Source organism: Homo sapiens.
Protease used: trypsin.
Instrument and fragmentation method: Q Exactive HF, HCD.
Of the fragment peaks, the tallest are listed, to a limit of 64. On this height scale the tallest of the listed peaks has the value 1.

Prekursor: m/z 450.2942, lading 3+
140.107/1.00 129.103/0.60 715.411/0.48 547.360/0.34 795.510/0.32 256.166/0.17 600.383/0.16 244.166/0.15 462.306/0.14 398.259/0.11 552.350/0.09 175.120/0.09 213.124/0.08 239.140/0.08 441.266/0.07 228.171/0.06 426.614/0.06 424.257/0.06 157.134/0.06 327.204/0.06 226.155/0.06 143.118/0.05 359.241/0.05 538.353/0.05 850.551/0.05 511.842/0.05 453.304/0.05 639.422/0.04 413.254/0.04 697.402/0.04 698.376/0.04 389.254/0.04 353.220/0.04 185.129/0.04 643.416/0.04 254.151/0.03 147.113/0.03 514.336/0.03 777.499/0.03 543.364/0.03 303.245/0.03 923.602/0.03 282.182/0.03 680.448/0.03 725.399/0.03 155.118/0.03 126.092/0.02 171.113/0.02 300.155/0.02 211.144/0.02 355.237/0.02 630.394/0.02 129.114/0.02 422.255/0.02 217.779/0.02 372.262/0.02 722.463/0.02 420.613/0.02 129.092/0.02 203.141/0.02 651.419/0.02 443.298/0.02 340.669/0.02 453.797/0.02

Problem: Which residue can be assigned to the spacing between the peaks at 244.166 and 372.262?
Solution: Delta = 128.096; match: lysine (K) (residue mass 128.095).

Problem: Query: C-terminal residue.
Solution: Lysine, i.e. K.

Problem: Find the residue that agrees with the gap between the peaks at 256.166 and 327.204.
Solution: That is a gap of 71.038, so it matches alanine (A) (residue mass 71.037).

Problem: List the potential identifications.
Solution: {"AK(prop)AVKPK(prop)AAKPK": "90%"}

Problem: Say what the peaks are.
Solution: 129.10 = y1-H2O; 147.11 = y1; 226.16 = y2-H2O; 228.17 = a2; 239.14 = b2-NH3; 244.17 = y2; 256.17 = b2; 327.20 = b3; 353.22 = internal PK(prop)A; 355.24 = y3-NH3; 372.26 = y3; 398.26 = y7²⁺; 424.26 = internal PK(prop)AA; 426.61 = y11³⁺; 443.30 = y4; 453.80 = b8²⁺; 462.31 = y8²⁺; 511.84 = y9²⁺; 514.34 = y5; 547.36 = y10²⁺; 552.35 = internal PK(prop)AAK; 639.42 = y11²⁺; 651.42 = b6; 795.51 = y7; 923.60 = y8